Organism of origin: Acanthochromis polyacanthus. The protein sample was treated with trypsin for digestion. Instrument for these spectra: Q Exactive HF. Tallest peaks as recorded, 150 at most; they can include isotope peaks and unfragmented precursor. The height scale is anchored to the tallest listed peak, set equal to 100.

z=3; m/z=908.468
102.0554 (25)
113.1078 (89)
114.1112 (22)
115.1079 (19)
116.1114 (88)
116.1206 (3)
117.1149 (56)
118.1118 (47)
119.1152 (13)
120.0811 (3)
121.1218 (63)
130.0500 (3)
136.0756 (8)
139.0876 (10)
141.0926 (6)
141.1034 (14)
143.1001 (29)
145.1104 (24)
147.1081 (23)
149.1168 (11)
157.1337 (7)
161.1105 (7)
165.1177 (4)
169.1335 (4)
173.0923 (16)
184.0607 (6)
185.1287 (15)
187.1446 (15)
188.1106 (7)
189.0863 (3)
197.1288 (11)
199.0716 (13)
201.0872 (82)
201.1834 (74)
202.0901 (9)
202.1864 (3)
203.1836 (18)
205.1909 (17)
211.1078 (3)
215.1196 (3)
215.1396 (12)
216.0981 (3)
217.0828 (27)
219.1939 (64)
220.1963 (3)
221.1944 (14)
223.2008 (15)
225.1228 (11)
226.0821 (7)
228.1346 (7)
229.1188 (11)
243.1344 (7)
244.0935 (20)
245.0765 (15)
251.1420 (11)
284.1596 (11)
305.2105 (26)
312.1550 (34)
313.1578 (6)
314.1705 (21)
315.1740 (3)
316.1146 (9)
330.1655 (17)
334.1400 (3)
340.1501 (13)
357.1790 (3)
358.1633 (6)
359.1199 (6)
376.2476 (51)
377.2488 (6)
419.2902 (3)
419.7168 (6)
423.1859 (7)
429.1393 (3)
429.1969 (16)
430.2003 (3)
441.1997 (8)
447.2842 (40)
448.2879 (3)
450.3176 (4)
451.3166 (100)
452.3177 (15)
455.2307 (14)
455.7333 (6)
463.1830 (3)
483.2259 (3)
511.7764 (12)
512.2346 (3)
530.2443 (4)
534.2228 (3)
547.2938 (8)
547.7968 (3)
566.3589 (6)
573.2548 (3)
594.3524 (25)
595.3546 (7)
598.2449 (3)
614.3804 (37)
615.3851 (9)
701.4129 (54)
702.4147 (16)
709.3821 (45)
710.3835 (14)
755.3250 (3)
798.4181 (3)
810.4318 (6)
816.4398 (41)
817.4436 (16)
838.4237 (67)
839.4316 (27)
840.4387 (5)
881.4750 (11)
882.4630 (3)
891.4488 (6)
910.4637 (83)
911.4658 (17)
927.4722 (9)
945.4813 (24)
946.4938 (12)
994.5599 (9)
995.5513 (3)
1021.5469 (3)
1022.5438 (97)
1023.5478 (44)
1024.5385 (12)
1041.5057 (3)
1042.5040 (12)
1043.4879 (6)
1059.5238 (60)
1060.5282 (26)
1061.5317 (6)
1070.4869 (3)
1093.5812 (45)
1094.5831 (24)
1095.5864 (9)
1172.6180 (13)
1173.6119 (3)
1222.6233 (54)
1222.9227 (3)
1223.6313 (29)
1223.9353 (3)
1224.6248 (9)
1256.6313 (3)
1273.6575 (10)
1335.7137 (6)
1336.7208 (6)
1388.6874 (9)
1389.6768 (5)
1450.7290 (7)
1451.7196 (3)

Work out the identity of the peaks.
y1 at 451.32, b7 at 1022.54, reporter at 113.11, reporter at 116.11, EA internal at 201.09, b5 at 838.42, reporter at 121.12, y6 at 1059.52, reporter at 117.11, b9 at 1222.62, y3 at 701.41, b1 at 376.25, reporter at 118.11, b4 at 709.38, b8 at 1093.58, b7 iso1 at 1023.55, y4 at 816.44, b2 at 447.28, y2 at 614.38, LDT-H2O internal at 312.16, b9 iso1 at 1223.63, b5 iso1 at 839.43, DT internal at 217.08, y6 iso1 at 1060.53, intact tag at 305.21, immonium E at 102.06, b3 at 594.35, y5 at 945.48, b8 iso1 at 1094.58, reporter at 114.11, EAI internal at 314.17, NE internal at 244.09, reporter at 115.11, LDT internal at 330.17, y3 iso1 at 702.41, EA-CO internal at 173.09, y4 iso1 at 817.44, DEAI internal at 429.20, AI internal at 185.13, DE internal at 245.08, TL-CO internal at 187.14, y1 iso1 at 452.32, b4 iso1 at 710.38, reporter at 119.12, DT-H2O internal at 199.07, ELD-H2O internal at 340.15, y7 at 1172.62, TL internal at 215.14, y6-NH3 at 1042.50, TL-H2O internal at 197.13, EL-H2O internal at 225.12, LD internal at 229.12, y8 at 1273.66, y2 iso1 at 615.39, b8 iso2 at 1095.59, DEA internal at 316.11, b9 iso2 at 1224.62, y5-H2O at 927.47, EA internal iso1 at 202.09, y9 at 1388.69, immonium Y at 136.08, NE-H2O internal at 226.08, b3 iso1 at 595.35, AI-CO internal at 157.13, b11 at 1450.73, LN internal at 228.13, EL internal at 243.13, b1 iso1 at 377.25, y6 iso2 at 1061.53, ELD internal at 358.16, b10 at 1335.71, a3 at 566.36, a5 at 810.43, b6-H2O at 891.45, LDT-H2O internal iso1 at 313.16, b10 iso1 at 1336.72, NED internal at 359.12, b5 iso2 at 840.44, AFDE internal at 463.18, y7 iso1 at 1173.61, a2 at 419.29, NE-CO internal at 216.10, LNE internal at 357.18, DT-CO internal at 189.09, y6-H2O at 1041.51, EAI internal iso1 at 315.17, reporter at 116.12, DEAI internal iso1 at 430.20, b2 iso1 at 448.29, y8-NH3 at 1256.63, AFD internal at 334.14

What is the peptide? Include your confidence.
(itraq8)-AAFDEAIAELDTLNEDSYK(itraq8) (prob. 99%)

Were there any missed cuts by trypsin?
Zero.

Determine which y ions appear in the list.
y1, y2, y3, y4, y5, y6, y7, y8 and y9.